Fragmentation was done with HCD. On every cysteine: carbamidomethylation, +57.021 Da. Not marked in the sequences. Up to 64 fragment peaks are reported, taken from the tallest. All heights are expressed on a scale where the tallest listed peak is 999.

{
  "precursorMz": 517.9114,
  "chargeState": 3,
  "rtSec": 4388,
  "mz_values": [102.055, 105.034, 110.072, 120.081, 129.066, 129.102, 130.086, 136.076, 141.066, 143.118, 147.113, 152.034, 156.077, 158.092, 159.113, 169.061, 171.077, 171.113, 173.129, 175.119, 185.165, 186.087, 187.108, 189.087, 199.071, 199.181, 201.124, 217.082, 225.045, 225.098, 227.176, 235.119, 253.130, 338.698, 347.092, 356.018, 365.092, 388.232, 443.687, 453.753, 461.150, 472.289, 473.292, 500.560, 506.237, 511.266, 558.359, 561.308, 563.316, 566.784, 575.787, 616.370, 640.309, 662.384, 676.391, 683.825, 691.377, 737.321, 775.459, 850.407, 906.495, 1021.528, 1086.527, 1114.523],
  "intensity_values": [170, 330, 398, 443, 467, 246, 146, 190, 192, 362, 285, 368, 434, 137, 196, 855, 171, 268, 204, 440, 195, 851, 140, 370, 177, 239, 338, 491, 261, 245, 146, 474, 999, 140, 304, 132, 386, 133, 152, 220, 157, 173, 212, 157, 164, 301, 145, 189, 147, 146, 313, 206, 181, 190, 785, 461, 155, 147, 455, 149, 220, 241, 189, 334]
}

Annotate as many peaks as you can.
102.055 imm. E; 110.072 imm. H; 156.077 y1; 158.092 a2; 169.061 b2-NH3; 186.087 b2; 235.119 y2-H2O; 253.130 y2; 338.698 y6(2+); 388.232 y7(2+); 453.753 y8(2+); 461.150 int. SEED; 511.266 y9(2+); 566.784 y10-H2O(2+); 575.787 y10(2+); 640.309 y11(2+); 676.391 y6; 683.825 y12(2+); 775.459 y7; 906.495 y8; 1021.528 y9

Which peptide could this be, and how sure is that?
GQSEEDMVGRPLPH
Confidence in the match: 99%
Other candidates: none close

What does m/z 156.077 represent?
At m/z 156.077 the ion is y1, which denotes the last residue (H), charge 1+.

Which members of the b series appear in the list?
b2.

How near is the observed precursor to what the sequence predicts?
The error is -1.5 ppm relative to the theoretical m/z of 517.9122.